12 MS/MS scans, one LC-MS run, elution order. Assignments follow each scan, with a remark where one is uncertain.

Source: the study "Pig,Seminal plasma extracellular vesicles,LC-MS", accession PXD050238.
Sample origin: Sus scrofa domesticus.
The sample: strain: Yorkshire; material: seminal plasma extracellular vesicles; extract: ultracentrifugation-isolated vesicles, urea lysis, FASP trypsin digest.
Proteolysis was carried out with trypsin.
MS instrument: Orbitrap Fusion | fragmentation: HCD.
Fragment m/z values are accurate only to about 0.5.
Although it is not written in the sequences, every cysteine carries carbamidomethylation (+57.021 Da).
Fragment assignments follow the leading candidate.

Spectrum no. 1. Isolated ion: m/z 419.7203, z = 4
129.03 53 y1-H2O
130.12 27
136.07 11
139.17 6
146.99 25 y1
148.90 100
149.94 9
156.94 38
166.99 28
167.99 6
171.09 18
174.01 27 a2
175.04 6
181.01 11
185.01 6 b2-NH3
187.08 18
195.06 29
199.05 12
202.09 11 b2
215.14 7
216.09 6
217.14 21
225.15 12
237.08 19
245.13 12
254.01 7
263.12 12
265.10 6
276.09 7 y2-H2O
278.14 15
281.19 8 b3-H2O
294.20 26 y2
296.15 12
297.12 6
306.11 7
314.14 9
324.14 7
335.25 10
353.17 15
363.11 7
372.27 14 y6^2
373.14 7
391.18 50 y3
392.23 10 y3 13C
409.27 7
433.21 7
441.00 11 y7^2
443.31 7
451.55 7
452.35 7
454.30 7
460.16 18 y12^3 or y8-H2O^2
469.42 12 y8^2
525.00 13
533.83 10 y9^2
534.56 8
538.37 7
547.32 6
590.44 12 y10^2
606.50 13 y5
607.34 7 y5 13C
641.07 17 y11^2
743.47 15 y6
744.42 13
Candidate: NSPPTLEGHHSKPFK
Confidence: secure
Monoisotopic mass: 1674.8478 Da | Error: +2.6 ppm | Neutral mass: 1674.852 Da

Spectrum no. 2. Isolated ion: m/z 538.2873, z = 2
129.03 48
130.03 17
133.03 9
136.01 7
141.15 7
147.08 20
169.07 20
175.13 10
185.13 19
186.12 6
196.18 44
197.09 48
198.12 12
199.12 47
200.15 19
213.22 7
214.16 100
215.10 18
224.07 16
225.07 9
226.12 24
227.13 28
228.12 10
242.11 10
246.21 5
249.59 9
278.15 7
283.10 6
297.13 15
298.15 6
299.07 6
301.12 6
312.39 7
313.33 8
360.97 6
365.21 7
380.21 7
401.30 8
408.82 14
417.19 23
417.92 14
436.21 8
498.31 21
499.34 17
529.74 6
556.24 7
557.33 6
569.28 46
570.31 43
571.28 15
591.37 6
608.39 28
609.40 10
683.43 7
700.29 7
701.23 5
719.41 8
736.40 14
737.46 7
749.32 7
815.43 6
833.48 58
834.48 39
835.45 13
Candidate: no reliable match
Neutral mass: 1074.560 Da

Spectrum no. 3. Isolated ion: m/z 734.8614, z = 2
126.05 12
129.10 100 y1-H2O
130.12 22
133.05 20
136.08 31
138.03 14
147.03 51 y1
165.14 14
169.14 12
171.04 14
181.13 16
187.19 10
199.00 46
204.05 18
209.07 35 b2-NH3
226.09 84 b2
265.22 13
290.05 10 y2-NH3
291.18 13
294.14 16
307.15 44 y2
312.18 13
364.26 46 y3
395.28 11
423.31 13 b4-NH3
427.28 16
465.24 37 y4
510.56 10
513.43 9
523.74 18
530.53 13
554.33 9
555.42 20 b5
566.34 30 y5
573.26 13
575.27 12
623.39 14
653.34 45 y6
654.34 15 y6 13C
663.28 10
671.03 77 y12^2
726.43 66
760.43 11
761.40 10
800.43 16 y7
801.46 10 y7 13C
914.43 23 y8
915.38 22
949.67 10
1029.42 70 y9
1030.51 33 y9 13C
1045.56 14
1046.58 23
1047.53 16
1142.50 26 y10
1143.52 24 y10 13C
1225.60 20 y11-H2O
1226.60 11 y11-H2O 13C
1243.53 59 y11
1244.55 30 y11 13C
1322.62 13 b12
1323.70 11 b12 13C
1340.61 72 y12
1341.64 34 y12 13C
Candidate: KPTIDNFSTTGCK
Confidence: secure
Monoisotopic mass: 1467.7028 Da | Error: +3.7 ppm | Neutral mass: 1467.708 Da

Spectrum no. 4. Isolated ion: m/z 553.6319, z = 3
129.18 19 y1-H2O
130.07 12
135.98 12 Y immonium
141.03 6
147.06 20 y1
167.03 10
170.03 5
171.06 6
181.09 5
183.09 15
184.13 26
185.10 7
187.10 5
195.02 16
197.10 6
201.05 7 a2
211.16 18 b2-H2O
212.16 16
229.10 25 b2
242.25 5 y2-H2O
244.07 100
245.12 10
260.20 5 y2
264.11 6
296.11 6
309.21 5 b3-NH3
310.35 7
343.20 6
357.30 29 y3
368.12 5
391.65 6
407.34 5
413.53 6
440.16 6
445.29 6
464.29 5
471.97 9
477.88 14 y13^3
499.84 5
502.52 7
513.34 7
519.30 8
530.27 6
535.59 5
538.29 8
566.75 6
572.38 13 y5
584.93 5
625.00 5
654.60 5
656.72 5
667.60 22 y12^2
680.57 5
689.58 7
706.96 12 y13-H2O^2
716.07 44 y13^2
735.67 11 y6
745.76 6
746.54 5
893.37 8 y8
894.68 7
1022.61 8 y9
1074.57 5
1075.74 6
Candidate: NNPPTLEGTYSKPLK
Confidence: secure
Monoisotopic mass: 1657.8675 Da | Error: +3.8 ppm | Neutral mass: 1657.874 Da

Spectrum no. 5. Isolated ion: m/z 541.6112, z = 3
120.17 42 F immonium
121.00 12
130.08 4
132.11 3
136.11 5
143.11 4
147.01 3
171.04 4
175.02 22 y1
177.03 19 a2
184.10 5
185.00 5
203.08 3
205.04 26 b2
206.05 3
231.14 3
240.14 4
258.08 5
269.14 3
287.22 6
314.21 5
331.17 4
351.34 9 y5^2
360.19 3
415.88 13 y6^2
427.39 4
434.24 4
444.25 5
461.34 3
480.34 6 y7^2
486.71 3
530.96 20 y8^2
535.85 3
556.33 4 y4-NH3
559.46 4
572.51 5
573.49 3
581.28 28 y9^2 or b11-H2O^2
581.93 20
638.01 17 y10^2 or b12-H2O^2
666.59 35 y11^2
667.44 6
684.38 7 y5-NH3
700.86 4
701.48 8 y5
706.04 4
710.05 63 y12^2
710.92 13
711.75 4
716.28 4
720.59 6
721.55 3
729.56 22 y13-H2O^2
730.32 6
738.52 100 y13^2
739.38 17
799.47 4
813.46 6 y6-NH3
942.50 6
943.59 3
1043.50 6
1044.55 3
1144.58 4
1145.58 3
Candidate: FGSGLTTEEQEIRR
Confidence: secure
Monoisotopic mass: 1621.8060 Da | Error: +3.6 ppm | Neutral mass: 1621.812 Da

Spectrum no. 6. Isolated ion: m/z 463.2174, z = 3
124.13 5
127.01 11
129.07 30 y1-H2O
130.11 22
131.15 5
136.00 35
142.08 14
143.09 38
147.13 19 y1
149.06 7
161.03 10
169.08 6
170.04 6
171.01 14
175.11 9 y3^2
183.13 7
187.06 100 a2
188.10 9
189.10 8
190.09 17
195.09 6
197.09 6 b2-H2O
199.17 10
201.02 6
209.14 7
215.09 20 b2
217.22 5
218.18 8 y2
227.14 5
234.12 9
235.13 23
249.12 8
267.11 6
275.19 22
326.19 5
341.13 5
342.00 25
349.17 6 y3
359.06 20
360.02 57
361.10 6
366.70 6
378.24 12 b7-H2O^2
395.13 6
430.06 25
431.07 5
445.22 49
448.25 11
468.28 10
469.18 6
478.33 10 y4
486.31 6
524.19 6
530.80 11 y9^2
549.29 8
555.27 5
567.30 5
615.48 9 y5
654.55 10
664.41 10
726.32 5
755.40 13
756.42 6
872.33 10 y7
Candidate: DVLGMEQHEMAK
Confidence: secure
Monoisotopic mass: 1386.6272 Da | Error: +2.3 ppm | Neutral mass: 1386.630 Da

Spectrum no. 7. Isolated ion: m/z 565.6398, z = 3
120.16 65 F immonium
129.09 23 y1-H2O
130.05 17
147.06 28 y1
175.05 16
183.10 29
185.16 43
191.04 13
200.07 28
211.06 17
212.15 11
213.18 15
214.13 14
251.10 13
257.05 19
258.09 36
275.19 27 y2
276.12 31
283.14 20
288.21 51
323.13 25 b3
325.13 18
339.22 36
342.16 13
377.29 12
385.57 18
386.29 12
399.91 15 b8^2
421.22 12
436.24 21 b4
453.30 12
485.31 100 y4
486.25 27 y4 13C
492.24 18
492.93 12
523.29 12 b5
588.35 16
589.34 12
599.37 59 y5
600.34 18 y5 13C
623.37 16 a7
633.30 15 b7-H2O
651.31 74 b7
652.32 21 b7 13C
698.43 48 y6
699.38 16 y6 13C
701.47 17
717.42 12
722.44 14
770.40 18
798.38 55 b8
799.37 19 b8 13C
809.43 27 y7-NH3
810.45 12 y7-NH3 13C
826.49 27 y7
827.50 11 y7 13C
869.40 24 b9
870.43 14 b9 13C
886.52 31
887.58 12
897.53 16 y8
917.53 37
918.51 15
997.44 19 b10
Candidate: GQHLSGAFAQVNPLQK
Confidence: secure
Monoisotopic mass: 1693.8900 Da | Error: +4.5 ppm | Source protein: glutathione transferase (LOC100153094, A0A8D1CJ96) | Protein's organism: Sus scrofa | Neutral mass: 1693.898 Da

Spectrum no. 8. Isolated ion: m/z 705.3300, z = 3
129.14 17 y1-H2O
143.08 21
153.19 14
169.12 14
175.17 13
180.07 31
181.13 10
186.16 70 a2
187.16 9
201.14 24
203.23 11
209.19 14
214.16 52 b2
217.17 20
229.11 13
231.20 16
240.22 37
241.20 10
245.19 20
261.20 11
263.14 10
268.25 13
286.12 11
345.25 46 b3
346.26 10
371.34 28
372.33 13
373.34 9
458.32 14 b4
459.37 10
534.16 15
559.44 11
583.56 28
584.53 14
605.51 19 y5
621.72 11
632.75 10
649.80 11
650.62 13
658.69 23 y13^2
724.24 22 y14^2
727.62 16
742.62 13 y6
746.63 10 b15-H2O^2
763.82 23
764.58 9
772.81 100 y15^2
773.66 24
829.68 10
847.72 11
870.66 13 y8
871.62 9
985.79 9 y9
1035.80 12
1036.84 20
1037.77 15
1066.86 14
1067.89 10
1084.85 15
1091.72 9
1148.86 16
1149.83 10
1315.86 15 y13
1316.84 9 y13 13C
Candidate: NVMLLPMGSADDGAHSQNEK
Confidence: secure
Monoisotopic mass: 2112.9568 Da | Error: +5.4 ppm | Neutral mass: 2112.968 Da

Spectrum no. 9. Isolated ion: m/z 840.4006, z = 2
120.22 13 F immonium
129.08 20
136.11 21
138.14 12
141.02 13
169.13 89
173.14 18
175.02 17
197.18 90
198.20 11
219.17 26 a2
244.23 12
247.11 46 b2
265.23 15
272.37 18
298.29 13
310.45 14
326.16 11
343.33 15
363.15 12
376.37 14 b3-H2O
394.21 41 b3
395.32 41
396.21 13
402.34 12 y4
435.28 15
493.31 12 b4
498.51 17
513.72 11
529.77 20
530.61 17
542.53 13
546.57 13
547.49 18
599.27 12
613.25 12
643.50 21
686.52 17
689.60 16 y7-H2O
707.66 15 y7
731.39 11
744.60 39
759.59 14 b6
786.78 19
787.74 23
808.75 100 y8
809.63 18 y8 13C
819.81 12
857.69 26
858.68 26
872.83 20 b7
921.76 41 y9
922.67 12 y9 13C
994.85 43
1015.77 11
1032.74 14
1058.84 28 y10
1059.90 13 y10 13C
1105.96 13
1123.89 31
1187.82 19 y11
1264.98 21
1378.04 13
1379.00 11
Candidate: DMFVEHLTTGM(ox)AGVR
Confidence: secure
Monoisotopic mass: 1678.7807 Da | Error: +3.5 ppm | Source protein: Epididymis-specific alpha-mannosidase (MAN2B2, Q28949) | Protein's organism: Sus scrofa | Neutral mass: 1678.787 Da

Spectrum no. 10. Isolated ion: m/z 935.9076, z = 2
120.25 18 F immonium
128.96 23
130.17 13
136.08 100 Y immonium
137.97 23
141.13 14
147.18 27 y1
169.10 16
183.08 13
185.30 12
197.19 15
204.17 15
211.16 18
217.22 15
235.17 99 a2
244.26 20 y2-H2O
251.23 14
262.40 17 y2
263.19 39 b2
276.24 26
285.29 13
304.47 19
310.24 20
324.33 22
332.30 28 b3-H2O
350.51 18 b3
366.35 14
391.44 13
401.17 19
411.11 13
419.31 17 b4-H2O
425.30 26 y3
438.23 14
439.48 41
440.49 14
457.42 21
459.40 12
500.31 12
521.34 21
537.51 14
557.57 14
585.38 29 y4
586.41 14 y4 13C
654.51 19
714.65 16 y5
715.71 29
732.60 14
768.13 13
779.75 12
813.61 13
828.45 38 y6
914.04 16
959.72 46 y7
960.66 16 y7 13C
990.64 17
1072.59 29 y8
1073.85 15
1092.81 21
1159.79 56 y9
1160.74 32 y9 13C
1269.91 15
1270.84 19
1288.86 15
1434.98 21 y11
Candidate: VYSSFQSLMNECYDK
Confidence: secure
Monoisotopic mass: 1869.7913 Da | Error: +5.0 ppm | Neutral mass: 1869.801 Da

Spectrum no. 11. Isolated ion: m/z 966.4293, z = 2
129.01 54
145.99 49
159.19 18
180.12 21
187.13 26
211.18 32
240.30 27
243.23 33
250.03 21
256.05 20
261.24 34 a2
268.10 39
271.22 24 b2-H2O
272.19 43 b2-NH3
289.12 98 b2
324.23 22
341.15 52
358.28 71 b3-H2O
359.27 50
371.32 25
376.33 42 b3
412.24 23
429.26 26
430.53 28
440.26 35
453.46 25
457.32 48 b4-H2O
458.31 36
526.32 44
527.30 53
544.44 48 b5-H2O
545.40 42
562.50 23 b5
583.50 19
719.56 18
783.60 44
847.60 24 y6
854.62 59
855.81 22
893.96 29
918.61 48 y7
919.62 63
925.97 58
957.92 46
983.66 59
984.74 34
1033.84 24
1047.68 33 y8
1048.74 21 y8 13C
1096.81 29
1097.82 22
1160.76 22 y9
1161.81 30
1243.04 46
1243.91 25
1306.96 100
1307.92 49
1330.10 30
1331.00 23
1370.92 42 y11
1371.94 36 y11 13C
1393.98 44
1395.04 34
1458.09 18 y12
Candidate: QCSVSPLLEACAFM(ox)M(ox)R
Confidence: secure
Monoisotopic mass: 1930.8409 Da | Error: +1.6 ppm | Neutral mass: 1930.844 Da

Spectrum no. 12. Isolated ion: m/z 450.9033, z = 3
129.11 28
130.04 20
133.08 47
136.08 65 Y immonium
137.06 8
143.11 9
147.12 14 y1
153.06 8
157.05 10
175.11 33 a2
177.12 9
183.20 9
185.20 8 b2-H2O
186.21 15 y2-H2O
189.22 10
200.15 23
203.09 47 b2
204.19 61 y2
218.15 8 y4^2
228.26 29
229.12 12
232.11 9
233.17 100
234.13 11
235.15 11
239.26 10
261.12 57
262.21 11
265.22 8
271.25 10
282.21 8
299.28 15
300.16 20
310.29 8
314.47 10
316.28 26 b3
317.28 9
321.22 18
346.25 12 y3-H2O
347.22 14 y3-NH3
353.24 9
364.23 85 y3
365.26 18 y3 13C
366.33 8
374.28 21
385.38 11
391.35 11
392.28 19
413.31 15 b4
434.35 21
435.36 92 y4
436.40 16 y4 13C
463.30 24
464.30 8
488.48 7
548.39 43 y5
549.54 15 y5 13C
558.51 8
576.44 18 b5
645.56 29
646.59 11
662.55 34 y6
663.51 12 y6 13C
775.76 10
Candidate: MAIPYLNLACGK
Confidence: secure
Monoisotopic mass: 1349.6836 Da | Error: +3.3 ppm | Neutral mass: 1349.688 Da